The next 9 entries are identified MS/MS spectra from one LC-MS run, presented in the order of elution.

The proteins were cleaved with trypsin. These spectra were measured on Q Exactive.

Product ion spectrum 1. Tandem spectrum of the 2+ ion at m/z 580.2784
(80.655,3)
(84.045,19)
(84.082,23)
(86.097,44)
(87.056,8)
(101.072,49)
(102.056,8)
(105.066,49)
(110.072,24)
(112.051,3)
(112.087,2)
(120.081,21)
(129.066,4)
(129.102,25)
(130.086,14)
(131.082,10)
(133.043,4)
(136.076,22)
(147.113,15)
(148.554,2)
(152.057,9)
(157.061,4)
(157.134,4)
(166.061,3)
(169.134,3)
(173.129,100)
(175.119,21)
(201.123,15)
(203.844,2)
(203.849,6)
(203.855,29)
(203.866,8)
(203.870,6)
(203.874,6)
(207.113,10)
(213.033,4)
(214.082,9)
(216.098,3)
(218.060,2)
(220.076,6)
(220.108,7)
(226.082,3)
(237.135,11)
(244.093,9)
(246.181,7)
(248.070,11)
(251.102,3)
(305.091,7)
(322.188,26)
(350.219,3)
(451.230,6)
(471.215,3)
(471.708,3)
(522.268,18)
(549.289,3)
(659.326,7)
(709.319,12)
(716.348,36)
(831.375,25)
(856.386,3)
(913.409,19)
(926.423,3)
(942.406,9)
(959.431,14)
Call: SLQDGHAEFR
Estimated confidence: near certain, 99%
Assigned peaks:
a2: 173.129
imm Q: 101.072
imm L/I: 86.097
y6: 716.348
y2: 322.188
y7: 831.375
imm H: 110.072
y1: 175.119
imm F: 120.081
imm E-H2O: 84.045
y4: 522.268
b2: 201.123
y8: 959.431
y8-NH3: 942.406
internal QD: 244.093
imm E: 102.056
y5: 659.326
y3: 451.230
y8-H2O²⁺: 471.215
y8-NH3²⁺: 471.708
internal QD-CO: 216.098
imm R-NH3: 112.087

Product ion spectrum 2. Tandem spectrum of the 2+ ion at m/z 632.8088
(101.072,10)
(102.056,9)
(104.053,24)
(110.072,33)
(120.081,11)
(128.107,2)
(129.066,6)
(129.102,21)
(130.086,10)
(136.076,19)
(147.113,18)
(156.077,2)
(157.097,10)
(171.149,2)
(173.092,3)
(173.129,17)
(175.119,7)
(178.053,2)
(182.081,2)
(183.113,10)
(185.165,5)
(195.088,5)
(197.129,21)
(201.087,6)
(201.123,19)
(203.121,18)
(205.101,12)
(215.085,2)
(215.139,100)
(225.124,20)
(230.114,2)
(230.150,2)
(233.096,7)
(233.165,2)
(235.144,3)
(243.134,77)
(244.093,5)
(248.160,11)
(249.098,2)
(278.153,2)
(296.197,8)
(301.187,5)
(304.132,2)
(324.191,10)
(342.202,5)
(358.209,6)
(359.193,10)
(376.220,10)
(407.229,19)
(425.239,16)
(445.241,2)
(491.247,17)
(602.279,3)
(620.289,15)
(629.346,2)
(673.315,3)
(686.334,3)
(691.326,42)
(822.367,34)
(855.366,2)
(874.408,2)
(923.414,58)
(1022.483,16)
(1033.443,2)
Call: ELVTMAEDQTK
Estimated confidence: near certain, 99%
Assigned peaks:
a2: 215.139
b2: 243.134
y8: 923.414
y6: 691.326
y7: 822.367
imm M: 104.053
y1-H2O: 129.102
b2-H2O: 225.124
internal VT: 201.123
y1: 147.113
internal VT-CO: 173.129
y4: 491.247
b4-H2O: 425.239
y9: 1022.483
y5: 620.289
internal TM-CO: 205.101
y2: 248.160
imm Q: 101.072
b3-H2O: 324.191
y3-NH3: 359.193
y3: 376.220
y1-NH3: 130.086
internal VT-H2O: 183.113
a1: 102.056
internal TM: 233.096
y3-H2O: 358.209
internal AE: 201.087
b3: 342.202
internal DQ: 244.093
internal AE-CO: 173.092
y5-H2O: 602.279
y6-H2O: 673.315
internal TM-H2O: 215.085
internal QT: 230.114
y2-H2O: 230.150
internal TMA: 304.132

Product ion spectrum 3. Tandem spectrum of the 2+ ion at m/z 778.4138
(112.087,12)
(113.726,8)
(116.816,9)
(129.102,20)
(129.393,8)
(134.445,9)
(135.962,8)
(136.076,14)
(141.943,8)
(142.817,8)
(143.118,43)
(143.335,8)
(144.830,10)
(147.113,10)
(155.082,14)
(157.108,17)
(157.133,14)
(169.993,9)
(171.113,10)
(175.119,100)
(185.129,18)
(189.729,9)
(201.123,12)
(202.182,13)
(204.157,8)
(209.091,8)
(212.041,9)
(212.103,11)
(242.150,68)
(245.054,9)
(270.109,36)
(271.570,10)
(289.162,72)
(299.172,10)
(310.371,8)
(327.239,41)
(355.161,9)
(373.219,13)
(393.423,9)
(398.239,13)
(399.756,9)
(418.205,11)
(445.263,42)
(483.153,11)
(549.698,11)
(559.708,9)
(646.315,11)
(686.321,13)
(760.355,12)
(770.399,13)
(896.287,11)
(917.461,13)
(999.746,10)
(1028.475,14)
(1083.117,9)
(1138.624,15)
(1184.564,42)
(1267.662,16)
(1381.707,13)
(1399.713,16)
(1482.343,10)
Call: RLAGIGVENVEENR
Estimated confidence: very likely, 90%
Assigned peaks:
y1: 175.119
y2: 289.162
internal LAG: 242.150
y1-H2O: 157.108
b12: 1267.662
y13: 1399.713
b11: 1138.624
y9-NH3: 1028.475
b13: 1381.707
y6: 760.355
imm R-NH3: 112.087
y3: 418.205
y5: 646.315
internal AGIG: 299.172

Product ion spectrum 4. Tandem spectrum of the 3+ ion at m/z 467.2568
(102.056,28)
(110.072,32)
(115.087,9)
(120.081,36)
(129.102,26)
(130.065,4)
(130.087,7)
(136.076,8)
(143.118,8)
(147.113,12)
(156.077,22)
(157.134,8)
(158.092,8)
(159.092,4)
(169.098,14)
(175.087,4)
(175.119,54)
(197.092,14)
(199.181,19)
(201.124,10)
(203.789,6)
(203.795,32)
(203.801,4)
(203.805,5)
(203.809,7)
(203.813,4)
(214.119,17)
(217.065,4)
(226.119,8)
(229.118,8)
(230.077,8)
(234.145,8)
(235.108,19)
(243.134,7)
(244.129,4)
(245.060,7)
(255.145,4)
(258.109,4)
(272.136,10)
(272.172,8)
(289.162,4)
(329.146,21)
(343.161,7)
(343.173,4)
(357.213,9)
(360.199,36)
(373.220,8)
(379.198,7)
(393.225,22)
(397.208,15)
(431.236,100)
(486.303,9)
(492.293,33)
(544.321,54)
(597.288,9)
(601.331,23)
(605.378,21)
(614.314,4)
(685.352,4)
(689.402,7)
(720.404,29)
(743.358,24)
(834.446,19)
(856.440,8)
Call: DKLEQELIAANR
Estimated confidence: near certain, 98%
Assigned peaks:
y4: 431.236
y5: 544.321
y1: 175.119
y3: 360.199
imm E: 102.056
b6: 743.358
y2-NH3: 272.136
b5-NH3: 597.288
b3: 357.213
b7: 856.440
b2-H2O: 226.119
y1-NH3: 158.092
y2: 289.162
b5: 614.314
y3-NH3: 343.173
b2: 244.129

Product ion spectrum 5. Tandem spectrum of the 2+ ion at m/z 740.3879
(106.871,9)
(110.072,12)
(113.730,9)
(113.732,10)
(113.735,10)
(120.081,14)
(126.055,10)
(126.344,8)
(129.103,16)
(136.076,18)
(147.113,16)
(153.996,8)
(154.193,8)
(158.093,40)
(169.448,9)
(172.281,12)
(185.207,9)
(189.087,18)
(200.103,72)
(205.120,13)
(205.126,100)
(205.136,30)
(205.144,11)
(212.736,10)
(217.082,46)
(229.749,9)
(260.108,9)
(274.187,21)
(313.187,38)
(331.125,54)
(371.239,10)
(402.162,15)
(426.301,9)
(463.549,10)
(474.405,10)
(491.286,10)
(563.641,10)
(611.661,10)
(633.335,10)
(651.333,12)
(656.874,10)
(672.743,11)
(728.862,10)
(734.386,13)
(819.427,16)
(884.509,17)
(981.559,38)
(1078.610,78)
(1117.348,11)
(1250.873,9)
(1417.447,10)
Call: SENAPPPDIEVAIK
Estimated confidence: very likely, 90%
Assigned peaks:
y10: 1078.610
b3: 331.125
b2: 217.082
y9: 981.559
a2: 189.087
y8: 884.509
y1: 147.113
y1-H2O: 129.103
b4: 402.162
internal PPDIEV: 651.333
y9²⁺: 491.286

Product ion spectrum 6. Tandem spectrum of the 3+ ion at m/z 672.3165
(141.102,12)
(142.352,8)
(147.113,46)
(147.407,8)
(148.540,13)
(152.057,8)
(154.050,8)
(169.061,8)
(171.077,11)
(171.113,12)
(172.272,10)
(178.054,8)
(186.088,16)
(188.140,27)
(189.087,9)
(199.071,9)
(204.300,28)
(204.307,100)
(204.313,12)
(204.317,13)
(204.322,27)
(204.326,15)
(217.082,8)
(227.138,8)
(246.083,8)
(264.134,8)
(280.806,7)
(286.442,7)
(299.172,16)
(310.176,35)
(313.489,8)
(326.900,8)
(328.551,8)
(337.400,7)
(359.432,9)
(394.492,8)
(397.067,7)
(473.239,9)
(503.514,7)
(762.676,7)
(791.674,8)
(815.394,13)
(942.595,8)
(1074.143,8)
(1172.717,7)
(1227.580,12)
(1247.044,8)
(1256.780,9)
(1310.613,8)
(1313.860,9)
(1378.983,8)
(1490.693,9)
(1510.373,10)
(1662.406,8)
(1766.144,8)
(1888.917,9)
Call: LGQSGPTM(+15.99)FQHDLNYYK
Estimated confidence: very likely, 90%
Assigned peaks:
y1: 147.113
y2: 310.176
b3: 299.172
y6: 815.394
y9: 1227.580
b2: 171.113
y3: 473.239
y10-CH4SO: 1310.613

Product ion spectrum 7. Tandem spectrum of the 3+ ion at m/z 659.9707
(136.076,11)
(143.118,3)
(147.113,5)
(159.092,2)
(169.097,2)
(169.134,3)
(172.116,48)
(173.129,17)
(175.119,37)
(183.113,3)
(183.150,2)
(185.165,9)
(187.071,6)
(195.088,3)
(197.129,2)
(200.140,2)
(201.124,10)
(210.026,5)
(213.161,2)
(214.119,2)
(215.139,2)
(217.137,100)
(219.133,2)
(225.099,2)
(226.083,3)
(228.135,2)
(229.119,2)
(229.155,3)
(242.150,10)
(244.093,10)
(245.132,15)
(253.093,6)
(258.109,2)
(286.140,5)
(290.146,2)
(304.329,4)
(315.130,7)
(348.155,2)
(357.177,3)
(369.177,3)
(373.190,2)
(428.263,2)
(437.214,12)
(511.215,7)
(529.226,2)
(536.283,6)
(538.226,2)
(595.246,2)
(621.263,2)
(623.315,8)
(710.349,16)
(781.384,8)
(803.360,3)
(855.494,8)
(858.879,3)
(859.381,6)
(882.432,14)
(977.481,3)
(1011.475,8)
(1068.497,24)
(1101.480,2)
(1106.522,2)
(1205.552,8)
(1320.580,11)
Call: MLQDAVDHGETASSVFDR
Estimated confidence: near certain, 99%
Assigned peaks:
a2: 217.137
y1: 175.119
y10: 1068.497
y6: 710.349
b2: 245.132
y8: 882.432
y3: 437.214
y12: 1320.580
internal LQ: 242.150
internal QD: 244.093
y11: 1205.552
y7: 781.384
y9: 1011.475
y5: 623.315
internal QDA: 315.130
internal DA: 187.071
internal DH: 253.093
y4: 536.283
internal DAV: 286.140
internal LQD: 357.177
y16-NH3²⁺: 858.879
internal HG: 195.088
y15²⁺: 803.360
internal DH-CO: 225.099
y2: 290.146
b3: 373.190

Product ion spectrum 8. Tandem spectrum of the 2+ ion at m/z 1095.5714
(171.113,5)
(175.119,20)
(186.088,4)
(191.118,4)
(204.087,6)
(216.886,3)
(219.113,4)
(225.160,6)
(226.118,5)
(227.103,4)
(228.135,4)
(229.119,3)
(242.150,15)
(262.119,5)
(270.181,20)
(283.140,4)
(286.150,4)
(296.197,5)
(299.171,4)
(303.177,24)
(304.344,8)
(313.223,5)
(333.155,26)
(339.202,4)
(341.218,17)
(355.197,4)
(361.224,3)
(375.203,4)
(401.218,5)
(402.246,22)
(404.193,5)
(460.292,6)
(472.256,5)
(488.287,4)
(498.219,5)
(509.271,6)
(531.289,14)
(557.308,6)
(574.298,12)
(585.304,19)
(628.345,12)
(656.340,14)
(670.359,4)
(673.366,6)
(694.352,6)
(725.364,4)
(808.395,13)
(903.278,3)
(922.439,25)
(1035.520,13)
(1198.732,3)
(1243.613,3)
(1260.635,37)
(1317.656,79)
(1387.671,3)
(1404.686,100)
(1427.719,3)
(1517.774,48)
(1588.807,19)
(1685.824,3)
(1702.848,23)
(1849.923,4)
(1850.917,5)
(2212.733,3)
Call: VGLAFNALSGPQLNNYEVQR
Estimated confidence: near certain, 99%
Assigned peaks:
y12: 1404.686
y11: 1317.656
y13: 1517.774
y10: 1260.635
internal AFN: 333.155
y7: 922.439
y2: 303.177
y15: 1702.848
y3: 402.246
b3: 270.181
y1: 175.119
y14: 1588.807
b6-NH3: 585.304
b4: 341.218
internal QL: 242.150
b7-NH3: 656.340
y4: 531.289
y6: 808.395
y8: 1035.520
a5: 460.292
b7: 673.366
y5: 694.352
internal AFNA: 404.193
a4: 313.223
y16 isotope: 1850.917
internal FN: 262.119
internal GL: 171.113
internal PQ: 226.118
b5: 488.287
internal NAL: 299.171
internal GPQ: 283.140
internal LSGP: 355.197
internal NA: 186.088
y2-NH3: 286.150
internal AF: 219.113
internal PQL: 339.202
y16: 1849.923
internal AF-CO: 191.118
internal LN: 228.135
y10-NH3: 1243.613
internal EV: 229.119
y12-NH3: 1387.671
y15-NH3: 1685.824

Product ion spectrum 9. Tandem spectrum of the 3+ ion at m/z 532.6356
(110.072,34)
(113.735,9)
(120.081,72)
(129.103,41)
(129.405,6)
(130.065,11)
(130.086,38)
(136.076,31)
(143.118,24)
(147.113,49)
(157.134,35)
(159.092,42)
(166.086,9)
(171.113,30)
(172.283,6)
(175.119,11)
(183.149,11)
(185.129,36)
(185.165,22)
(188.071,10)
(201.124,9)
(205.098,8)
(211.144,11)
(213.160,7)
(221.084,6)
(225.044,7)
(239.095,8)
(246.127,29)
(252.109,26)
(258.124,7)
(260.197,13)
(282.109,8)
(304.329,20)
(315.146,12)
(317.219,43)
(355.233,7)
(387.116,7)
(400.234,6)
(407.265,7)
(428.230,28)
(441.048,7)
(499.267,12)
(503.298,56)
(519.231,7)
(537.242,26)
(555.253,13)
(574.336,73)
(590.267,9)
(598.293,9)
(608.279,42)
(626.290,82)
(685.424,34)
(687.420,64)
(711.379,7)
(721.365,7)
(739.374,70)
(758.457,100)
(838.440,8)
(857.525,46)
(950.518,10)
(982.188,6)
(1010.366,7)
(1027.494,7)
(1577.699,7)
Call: HNTTTALVALAWGIK
Estimated confidence: near certain, 99%
Assigned peaks:
y7: 758.457
b6: 626.290
y5: 574.336
b7: 739.374
y6: 687.420
y4: 503.298
y1: 147.113
y8: 857.525
y3: 317.219
b6-H2O: 608.279
imm W: 159.092
y1-H2O: 129.103
y1-NH3: 130.086
internal AL: 185.129
internal AL-CO: 157.134
imm H: 110.072
internal VA: 171.113
internal LAWG: 428.230
b5-H2O: 537.242
b2: 252.109
internal VA-CO: 143.118
internal LV-CO: 185.165
y2: 260.197
b5: 555.253
internal AWG: 315.146
a6: 598.293
b8: 838.440
internal AW: 258.124
b7-H2O: 721.365
internal ALVA: 355.233
a7: 711.379
internal LV: 213.160